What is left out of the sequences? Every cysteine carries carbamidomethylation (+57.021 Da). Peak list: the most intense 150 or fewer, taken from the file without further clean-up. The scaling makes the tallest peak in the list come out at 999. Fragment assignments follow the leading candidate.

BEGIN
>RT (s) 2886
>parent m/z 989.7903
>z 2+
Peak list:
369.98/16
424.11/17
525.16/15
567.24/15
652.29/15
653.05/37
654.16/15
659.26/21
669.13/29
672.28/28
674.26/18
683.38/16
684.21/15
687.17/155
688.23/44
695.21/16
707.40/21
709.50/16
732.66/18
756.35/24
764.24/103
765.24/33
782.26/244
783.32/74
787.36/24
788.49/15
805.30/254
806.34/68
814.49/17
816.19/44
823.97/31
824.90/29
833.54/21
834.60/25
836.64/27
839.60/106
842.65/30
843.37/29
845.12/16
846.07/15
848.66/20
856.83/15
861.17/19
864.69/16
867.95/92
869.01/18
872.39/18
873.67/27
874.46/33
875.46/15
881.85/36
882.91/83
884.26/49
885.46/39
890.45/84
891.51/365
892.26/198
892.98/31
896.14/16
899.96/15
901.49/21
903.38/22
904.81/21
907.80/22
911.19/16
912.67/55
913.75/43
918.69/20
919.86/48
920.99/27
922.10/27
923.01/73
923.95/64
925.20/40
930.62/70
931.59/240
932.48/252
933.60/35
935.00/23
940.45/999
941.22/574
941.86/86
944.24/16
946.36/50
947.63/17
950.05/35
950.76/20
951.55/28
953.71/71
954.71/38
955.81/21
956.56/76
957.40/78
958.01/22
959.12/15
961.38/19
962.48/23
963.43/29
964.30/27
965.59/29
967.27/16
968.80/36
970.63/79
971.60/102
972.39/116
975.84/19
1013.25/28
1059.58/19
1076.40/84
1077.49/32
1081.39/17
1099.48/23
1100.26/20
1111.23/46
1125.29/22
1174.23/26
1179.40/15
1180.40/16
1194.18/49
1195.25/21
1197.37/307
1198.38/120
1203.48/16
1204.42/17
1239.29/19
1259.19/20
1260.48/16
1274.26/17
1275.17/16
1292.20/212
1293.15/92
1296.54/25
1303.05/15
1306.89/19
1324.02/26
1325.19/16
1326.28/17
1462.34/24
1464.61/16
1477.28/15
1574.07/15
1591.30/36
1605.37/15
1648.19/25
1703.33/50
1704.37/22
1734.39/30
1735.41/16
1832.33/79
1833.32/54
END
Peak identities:
- y6, 867.95
- y8 +QE, 1125.29
- y9 +S[Phospho], 1292.20
- y11 +GI, 1462.34
- y12 +E, 1591.30
- b6, 687.17
- b9 +S[Phospho]QE, 1111.23
- y9-H3PO4, 1194.18
- b6-H2O, 669.13
- b7-H3PO4, 756.35
- b8-H3PO4, 884.26
- b9-H3PO4, 1013.25
- b13-H3PO4, 1605.37
- b14-H3PO4, 1734.39
- a6, 659.26
- p-H3PO4^2, 940.45
- b6 iso1, 688.23
- y6 iso1, 869.01
- y9-H3PO4 iso1, 1195.25
- y9 iso1, 1293.15
- b14-H3PO4 iso1, 1735.41
ID: EEEEGIS[Phospho]QES[Phospho]S[Phospho]EEEQ
Estimated probability: 98%
Mods: phosphorylation on S7, phosphorylation on S10 and phosphorylation on S11 | Elemental formula: C67H106N17O46P3 | Monoisotopic mass: 1977.5691 Da | Explained intensity: 24% | Backbone bonds with an ion: 5 of 14 | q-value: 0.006 | Measured neutral mass: 1977.566 Da | Stretches of unproven order: G5-I6, Q8-E9, S10-Q15

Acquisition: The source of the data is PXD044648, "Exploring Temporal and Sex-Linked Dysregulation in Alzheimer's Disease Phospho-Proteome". Source species: Mus musculus. Conditions of this sample: material: hippocampus; time: 9 months of age; extract: TiO2-enriched phosphopeptides. Proteins were digested with trypsin. The fragmentation method was CID, and the measurements were made on LTQ Orbitrap Elite. Low-resolution MS/MS; allow 0.5 m/z on fragment masses.